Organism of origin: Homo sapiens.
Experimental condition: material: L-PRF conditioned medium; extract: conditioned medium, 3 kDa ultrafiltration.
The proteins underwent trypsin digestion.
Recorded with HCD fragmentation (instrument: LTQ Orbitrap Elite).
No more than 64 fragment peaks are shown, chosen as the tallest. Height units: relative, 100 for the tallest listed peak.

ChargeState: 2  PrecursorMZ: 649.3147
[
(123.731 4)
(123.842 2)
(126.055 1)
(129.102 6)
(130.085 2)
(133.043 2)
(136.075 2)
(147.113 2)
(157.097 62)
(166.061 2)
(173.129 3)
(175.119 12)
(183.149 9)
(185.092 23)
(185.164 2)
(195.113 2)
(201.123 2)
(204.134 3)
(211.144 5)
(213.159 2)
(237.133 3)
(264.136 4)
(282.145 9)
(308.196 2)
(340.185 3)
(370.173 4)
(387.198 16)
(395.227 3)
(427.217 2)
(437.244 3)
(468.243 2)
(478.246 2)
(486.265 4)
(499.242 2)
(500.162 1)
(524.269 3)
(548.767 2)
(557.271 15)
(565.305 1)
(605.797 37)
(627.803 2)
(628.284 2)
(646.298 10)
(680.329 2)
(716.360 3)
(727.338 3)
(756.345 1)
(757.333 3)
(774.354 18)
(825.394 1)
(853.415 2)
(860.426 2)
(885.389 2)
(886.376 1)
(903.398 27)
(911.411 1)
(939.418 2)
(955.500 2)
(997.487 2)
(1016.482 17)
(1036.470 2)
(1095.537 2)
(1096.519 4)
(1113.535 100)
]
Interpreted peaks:
imm C(cam): 133.043
a(2)+: 157.097
y(1)+: 175.119
int. PL-CO: 183.149
b(2)+: 185.092
int. PP: 195.113
int. PL: 211.144
b(3)-H2O+: 264.136
b(3)+: 282.145
int. PPL: 308.196
int. PLE: 340.185
y(3)-NH3+: 370.173
y(3)+: 387.198
b(4)+: 395.227
int. PLEQ: 468.243
y(4)+: 486.265
b(5)+: 524.269
y(9)++: 557.271
y(10)++: 605.797
y(5)-H2O+: 628.284
y(5)+: 646.298
int. PLEQC[Carbamidomethyl]V: 727.338
y(6)-H2O+: 756.345
y(6)-NH3+: 757.333
y(6)+: 774.354
y(7)-H2O+: 885.389
y(7)-NH3+: 886.376
y(7)+: 903.398
y(8)+: 1016.482
y(9)+: 1113.535
Peptide matches:
1. SPPLEQC[Carbamidomethyl]VPDR (confident)
Mods: carbamidomethylation on C7
Calculated mass: 1296.6132 Da
Mass error: +1.2 ppm
Bond coverage: 9 of 10
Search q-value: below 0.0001
Source protein: Prothrombin (F2, P00734)
Precursor neutral mass: 1296.615 Da
Order not fixed by the main ion series: P9-D10